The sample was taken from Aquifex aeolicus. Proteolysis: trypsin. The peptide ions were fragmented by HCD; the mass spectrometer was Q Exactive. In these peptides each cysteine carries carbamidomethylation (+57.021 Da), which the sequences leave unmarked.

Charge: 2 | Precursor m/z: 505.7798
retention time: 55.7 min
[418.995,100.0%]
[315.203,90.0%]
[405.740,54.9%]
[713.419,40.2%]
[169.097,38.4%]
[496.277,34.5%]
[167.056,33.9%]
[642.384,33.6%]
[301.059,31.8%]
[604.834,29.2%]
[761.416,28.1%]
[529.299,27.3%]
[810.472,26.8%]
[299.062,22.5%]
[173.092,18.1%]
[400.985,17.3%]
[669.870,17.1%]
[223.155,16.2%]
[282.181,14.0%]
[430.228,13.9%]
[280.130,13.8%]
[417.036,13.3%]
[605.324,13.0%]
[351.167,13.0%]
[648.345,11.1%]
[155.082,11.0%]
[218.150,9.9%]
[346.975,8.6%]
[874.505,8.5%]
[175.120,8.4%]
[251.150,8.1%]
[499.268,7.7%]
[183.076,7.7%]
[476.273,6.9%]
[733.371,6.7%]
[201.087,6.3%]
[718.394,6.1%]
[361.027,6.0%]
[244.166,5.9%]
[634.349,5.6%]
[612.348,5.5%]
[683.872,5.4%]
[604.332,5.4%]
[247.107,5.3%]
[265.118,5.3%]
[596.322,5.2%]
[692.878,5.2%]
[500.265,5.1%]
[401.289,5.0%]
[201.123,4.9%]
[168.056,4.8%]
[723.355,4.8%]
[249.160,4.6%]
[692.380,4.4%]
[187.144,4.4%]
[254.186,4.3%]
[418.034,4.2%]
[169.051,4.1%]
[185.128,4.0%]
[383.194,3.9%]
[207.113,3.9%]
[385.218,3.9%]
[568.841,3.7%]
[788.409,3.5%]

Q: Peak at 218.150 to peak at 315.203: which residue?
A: Gap: 97.053 | Match: proline (P) | Residue mass: 97.053

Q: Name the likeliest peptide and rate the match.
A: EAPAIVDPAK - high

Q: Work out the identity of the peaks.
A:
- y3, 315.203
- y8^2, 405.740
- y7, 713.419
- int. PAIVD, 496.277
- y6, 642.384
- y5, 529.299
- y8, 810.472
- a2, 173.092
- int. PAI, 282.181
- y4, 430.228
- b3-H2O, 280.130
- b4-H2O, 351.167
- y2, 218.150
- b2-H2O, 183.076
- b2, 201.087
- y2-NH3, 201.123
- int. VDPA, 383.194

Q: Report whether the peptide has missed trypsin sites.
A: Zero missed sites.

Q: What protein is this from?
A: Cytochrome c552 (cycB1, O66981), residues 127 to 136; it is shared, with other genes numbering 1.

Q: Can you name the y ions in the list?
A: y2, y3, y4, y5, y6, y7 and y8.

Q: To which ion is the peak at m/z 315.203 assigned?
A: Peak at m/z 315.203, assigned y3: the last 3 residues (PAK), charge 1+.